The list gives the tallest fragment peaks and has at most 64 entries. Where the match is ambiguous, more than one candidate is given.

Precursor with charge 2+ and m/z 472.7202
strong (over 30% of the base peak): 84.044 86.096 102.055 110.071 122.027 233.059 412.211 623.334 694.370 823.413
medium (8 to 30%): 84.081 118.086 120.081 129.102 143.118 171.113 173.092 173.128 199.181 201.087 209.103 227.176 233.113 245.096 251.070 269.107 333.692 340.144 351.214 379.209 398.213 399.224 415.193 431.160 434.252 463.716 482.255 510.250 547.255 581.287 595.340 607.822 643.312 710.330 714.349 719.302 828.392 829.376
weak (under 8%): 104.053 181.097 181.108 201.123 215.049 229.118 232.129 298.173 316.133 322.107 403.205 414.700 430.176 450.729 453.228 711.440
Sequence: GLAHMIAEC
Posterior probability: 99%
PTMs: none
Formula: C39H65N11O12S2
Calculated mass: 943.4256 Da
Error: +0.3 ppm
Bonds covered: 6 of 8
Protein match: Rho GTPase-activating protein 7 (DLC1, Q96QB1)
Order not fixed by the main ion series: G1-L2, A3-H4
Labelled peaks: [(84.04, "imm. E-H2O"), (86.10, "imm. L/I"), (102.06, "imm. E"), (104.05, "imm. M"), (110.07, "imm. H"), (122.03, "y1"), (143.12, "a2"), (171.11, "b2"), (173.09, "int. AE-CO"), (181.11, "int. AH-CO"), (201.09, "int. AE"), (209.10, "int. AH"), (233.06, "y2-H2O"), (251.07, "y2"), (269.11, "int. HM"), (322.11, "y3"), (340.14, "int. AHM"), (351.21, "a4"), (379.21, "b4"), (403.21, "b8-H2O^2"), (412.21, "b8^2"), (453.23, "int. LAHM"), (463.72, "prec-H2O^2"), (482.26, "a5"), (510.25, "b5"), (595.34, "a6"), (623.33, "b6"), (694.37, "b7"), (823.41, "b8")]
Looks chimeric with: LLGDPM[+15.9949]ANV [z=2] - y1 118.09, b2 227.18, y2 232.13, b4 399.22, y5 547.26, b6 643.31, b7 714.35, y7 719.30, b8 828.39

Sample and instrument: Taxon: Homo sapiens. Experimental condition: run type: fraction series; strain: SK-N-MC expressing HLA-A*02:01; material: cells; health: Ewing sarcoma; treatment: interferon gamma; dose: 100 IU/mL; time: 24 h; extract: HLA class I peptides (bb7.2 immunoprecipitation); fraction: 2. Keep in mind that nobody digested this sample with a protease before measuring it. The instrument was Orbitrap Fusion, and the fragmentation method was HCD.